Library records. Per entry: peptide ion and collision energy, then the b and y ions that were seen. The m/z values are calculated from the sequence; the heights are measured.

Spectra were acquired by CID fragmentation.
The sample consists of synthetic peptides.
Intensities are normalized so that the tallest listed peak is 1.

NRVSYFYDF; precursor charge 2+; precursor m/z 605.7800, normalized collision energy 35
(930.45,1.00) [b(7)]
(523.24,0.97) [b(8)²⁺]
(767.38,0.71) [b(6)]
(1045.47,0.70) [b(8)]
(620.32,0.53) [b(5)]
(281.11,0.42) [y(2)]
(591.24,0.34) [y(4)]
(444.18,0.33) [y(3)]
(457.25,0.22) [b(4)]
(465.73,0.12) [b(7)²⁺]
(754.31,0.12) [y(5)]
(940.41,0.11) [y(7)]
(370.22,0.10) [b(3)]
(271.15,0.08) [b(2)]
(841.34,0.07) [y(6)]
(548.76,0.06) [y(8)²⁺]
(384.20,0.03) [b(6)²⁺]

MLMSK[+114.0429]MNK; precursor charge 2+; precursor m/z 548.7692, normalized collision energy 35
(852.41,1.00) [y(6)]
(721.37,0.54) [y(5)]
(245.13,0.48) [b(2)]
(483.25,0.34) [y(7)²⁺]
(426.71,0.31) [y(6)²⁺]
(418.70,0.23) [b(6)²⁺]
(836.38,0.23) [b(6)]
(634.33,0.20) [y(4)]
(392.20,0.16) [y(3)]
(705.34,0.16) [b(5)]
(376.17,0.15) [b(3)]
(950.43,0.15) [b(7)]
(261.16,0.14) [y(2)]
(475.72,0.11) [b(7)²⁺]
(965.49,0.08) [y(7)]
(463.20,0.06) [b(4)]
(361.19,0.03) [y(5)²⁺]
(317.67,0.01) [y(4)²⁺]

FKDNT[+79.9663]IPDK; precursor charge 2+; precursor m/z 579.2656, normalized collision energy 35
(359.19,1.00) [y(3)]
(472.28,0.35) [y(4)]
(799.34,0.30) [b(6)]
(882.36,0.25) [y(7)]
(276.17,0.16) [b(2)]
(505.24,0.09) [b(4)]
(262.14,0.07) [y(2)]
(391.20,0.07) [b(3)]
(767.33,0.07) [y(6)]
(506.21,0.06) [b(8)²⁺]
(1011.42,0.06) [b(8)]
(686.25,0.05) [b(5)]
(343.63,0.02) [b(5)²⁺]
(400.17,0.02) [b(6)²⁺]
(448.70,0.02) [b(7)²⁺]
(1010.46,0.02) [y(8)]
(327.15,0.01) [y(5)²⁺]
(653.29,0.01) [y(5)]
(896.39,0.01) [b(7)]

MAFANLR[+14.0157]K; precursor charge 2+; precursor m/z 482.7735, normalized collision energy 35
(381.73,1.00) [y(6)²⁺]
(615.39,0.40) [y(5)]
(762.46,0.40) [y(6)]
(417.25,0.36) [y(7)²⁺]
(544.36,0.26) [y(4)]
(350.15,0.18) [b(3)]
(203.08,0.13) [b(2)]
(833.50,0.12) [y(7)]
(818.43,0.09) [b(7)]
(430.31,0.07) [y(3)]
(317.23,0.05) [y(2)]
(308.20,0.03) [y(5)²⁺]
(421.19,0.03) [b(4)]
(409.72,0.02) [b(7)²⁺]
(147.11,0.01) [y(1)]
(272.68,0.01) [y(4)²⁺]
(535.23,0.01) [b(5)]

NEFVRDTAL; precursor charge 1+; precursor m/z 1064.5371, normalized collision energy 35
(821.45,1.00) [y(7)]
(761.36,0.52) [b(6)]
(933.44,0.24) [b(8)]
(646.33,0.23) [b(5)]
(391.16,0.21) [b(3)]
(862.41,0.12) [b(7)]
(950.49,0.10) [y(8)]
(490.23,0.06) [b(4)]
(575.31,0.06) [y(5)]
(674.38,0.06) [y(6)]

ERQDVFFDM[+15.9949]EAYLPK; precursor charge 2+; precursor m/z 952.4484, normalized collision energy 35
(1037.47,1.00) [b(8)]
(1660.73,1.00) [b(13)]
(867.43,0.56) [y(7)]
(887.93,0.50) [y(14)²⁺]
(529.24,0.44) [b(4)]
(922.44,0.25) [b(7)]
(1375.66,0.25) [y(11)]
(1547.65,0.25) [b(12)]
(628.30,0.19) [b(5)]
(774.33,0.19) [b(12)²⁺]
(1313.55,0.19) [b(10)]
(591.35,0.12) [y(5)]
(592.76,0.12) [b(9)²⁺]
(692.80,0.12) [b(11)²⁺]
(775.37,0.12) [b(6)]
(1276.59,0.12) [y(10)]
(1384.58,0.12) [b(11)]
(357.25,0.06) [y(3)]
(830.87,0.06) [b(13)²⁺]

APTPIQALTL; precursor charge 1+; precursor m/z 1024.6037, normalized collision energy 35
(792.46,1.00) [b(8)]
(755.47,0.60) [y(7)]
(893.51,0.52) [b(9)]
(679.38,0.36) [b(7)]
(608.34,0.33) [b(6)]
(856.51,0.13) [y(8)]
(480.28,0.10) [b(5)]
(545.33,0.08) [y(5)]
(367.20,0.04) [b(4)]
(953.57,0.04) [y(9)]

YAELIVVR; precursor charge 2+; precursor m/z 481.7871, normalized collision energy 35
(728.47,1.00) [y(6)]
(373.26,0.68) [y(3)]
(235.11,0.59) [b(2)]
(599.42,0.54) [y(5)]
(364.15,0.38) [b(3)]
(590.32,0.38) [b(5)]
(274.19,0.20) [y(2)]
(689.39,0.15) [b(6)]
(175.12,0.13) [y(1)]
(788.46,0.10) [b(7)]
(364.74,0.09) [y(6)²⁺]
(486.34,0.09) [y(4)]
(799.50,0.09) [y(7)]
(400.26,0.04) [y(7)²⁺]
(243.67,0.02) [y(4)²⁺]
(477.23,0.02) [b(4)]

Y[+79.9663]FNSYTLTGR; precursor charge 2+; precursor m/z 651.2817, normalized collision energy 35
(547.32,1.00) [y(5)]
(911.46,0.43) [y(8)]
(333.19,0.41) [y(3)]
(710.38,0.37) [y(6)]
(797.42,0.36) [y(7)]
(446.27,0.33) [y(4)]
(592.18,0.26) [b(4)]
(755.24,0.25) [b(5)]
(969.38,0.24) [b(7)]
(1070.42,0.22) [b(8)]
(232.14,0.19) [y(2)]
(391.11,0.18) [b(2)]
(856.29,0.14) [b(6)]
(505.15,0.10) [b(3)]
(529.77,0.03) [y(9)²⁺]
(1127.44,0.03) [b(9)]
(456.23,0.01) [y(8)²⁺]

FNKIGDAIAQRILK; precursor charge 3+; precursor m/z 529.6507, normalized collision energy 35
(663.42,1.00) [y(12)²⁺]
(599.37,0.64) [y(11)²⁺]
(456.80,0.45) [y(8)²⁺]
(503.30,0.37) [b(4)]
(720.92,0.29) [b(13)²⁺]
(664.38,0.28) [b(12)²⁺]
(542.83,0.23) [y(10)²⁺]
(728.48,0.23) [y(6)]
(675.35,0.17) [b(6)]
(514.32,0.14) [y(9)²⁺]
(657.44,0.14) [y(5)]
(607.84,0.11) [b(11)²⁺]
(262.12,0.10) [b(2)]
(364.74,0.10) [y(6)²⁺]
(373.28,0.10) [y(3)]
(465.76,0.08) [b(9)²⁺]
(746.38,0.07) [b(7)]
(390.21,0.06) [b(3)]
(421.28,0.06) [y(7)²⁺]
(912.60,0.05) [y(8)]
(260.20,0.04) [y(2)]
(430.24,0.04) [b(8)²⁺]
(841.56,0.04) [y(7)]
(329.22,0.02) [y(5)²⁺]
(560.32,0.02) [b(5)]
(859.47,0.02) [b(8)]
(930.50,0.01) [b(9)]

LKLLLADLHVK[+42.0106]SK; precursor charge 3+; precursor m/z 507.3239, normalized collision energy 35
(639.89,1.00) [y(11)²⁺]
(640.38,0.39) [y(5)]
(377.23,0.36) [y(6)²⁺]
(583.35,0.28) [y(10)²⁺]
(526.81,0.18) [y(9)²⁺]
(767.50,0.16) [b(7)]
(242.19,0.11) [b(2)]
(470.27,0.09) [y(8)²⁺]
(703.94,0.08) [y(12)²⁺]
(320.69,0.05) [y(5)²⁺]
(355.27,0.05) [b(3)]
(404.25,0.04) [y(3)]
(468.35,0.03) [b(4)]
(939.53,0.03) [y(8)]
(234.14,0.02) [y(2)]
(434.75,0.02) [y(7)²⁺]
(581.44,0.02) [b(5)]
(753.46,0.02) [y(6)]
(868.49,0.02) [y(7)]
(1052.61,0.02) [y(9)]
(503.32,0.01) [y(4)]
(643.91,0.01) [b(11)²⁺]
(687.43,0.01) [b(12)²⁺]

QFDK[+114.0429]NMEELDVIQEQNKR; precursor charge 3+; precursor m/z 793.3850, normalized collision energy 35
(873.43,1.00) [y(14)²⁺]
(816.41,0.77) [y(13)²⁺]
(750.89,0.45) [y(12)²⁺]
(686.36,0.35) [y(11)²⁺]
(507.79,0.28) [y(8)²⁺]
(674.36,0.27) [y(5)]
(802.42,0.23) [y(6)]
(621.84,0.21) [y(10)²⁺]
(915.50,0.20) [y(7)]
(1052.01,0.13) [y(16)²⁺]
(565.30,0.12) [y(9)²⁺]
(545.32,0.11) [y(4)]
(994.50,0.11) [y(15)²⁺]
(458.25,0.10) [y(7)²⁺]
(1129.60,0.07) [y(9)]
(401.71,0.06) [y(6)²⁺]
(625.28,0.06) [b(9)²⁺]
(1014.57,0.06) [y(8)]
(417.26,0.05) [y(3)]
(682.79,0.05) [b(10)²⁺]
(732.33,0.05) [b(11)²⁺]
(747.34,0.05) [b(5)]
(633.30,0.04) [b(4)]
(1102.52,0.04) [b(17)²⁺]
(1125.54,0.04) [y(17)²⁺]
(374.17,0.02) [b(5)²⁺]
(852.90,0.02) [b(13)²⁺]
(303.21,0.01) [y(2)]
(337.68,0.01) [y(5)²⁺]
(439.69,0.01) [b(6)²⁺]
(504.22,0.01) [b(7)²⁺]
(568.74,0.01) [b(8)²⁺]
(878.38,0.01) [b(6)]
(917.42,0.01) [b(14)²⁺]
(1242.68,0.01) [y(10)]

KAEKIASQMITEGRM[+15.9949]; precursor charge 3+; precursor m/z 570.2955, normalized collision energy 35
(609.27,1.00) [y(5)]
(790.89,0.47) [y(14)²⁺]
(722.35,0.37) [y(6)]
(508.22,0.24) [y(4)]
(379.18,0.20) [y(3)]
(772.42,0.19) [b(14)²⁺]
(550.81,0.18) [b(10)²⁺]
(494.27,0.15) [b(9)²⁺]
(853.39,0.15) [y(7)]
(755.37,0.14) [y(13)²⁺]
(601.33,0.08) [b(11)²⁺]
(457.28,0.07) [b(4)]
(665.86,0.07) [b(12)²⁺]
(987.53,0.07) [b(9)]
(641.40,0.06) [b(6)]
(428.75,0.05) [b(8)²⁺]
(856.49,0.05) [b(8)]
(305.14,0.04) [y(5)²⁺]
(329.18,0.04) [b(3)]
(361.68,0.04) [y(6)²⁺]
(690.85,0.04) [y(12)²⁺]
(728.43,0.04) [b(7)]
(427.20,0.03) [y(7)²⁺]
(534.74,0.03) [y(9)²⁺]
(166.05,0.02) [y(1)]
(491.23,0.02) [y(8)²⁺]
(1100.61,0.02) [b(10)]
(200.14,0.01) [b(2)]
(322.15,0.01) [y(2)]
(364.72,0.01) [b(7)²⁺]
(1068.48,0.01) [y(9)]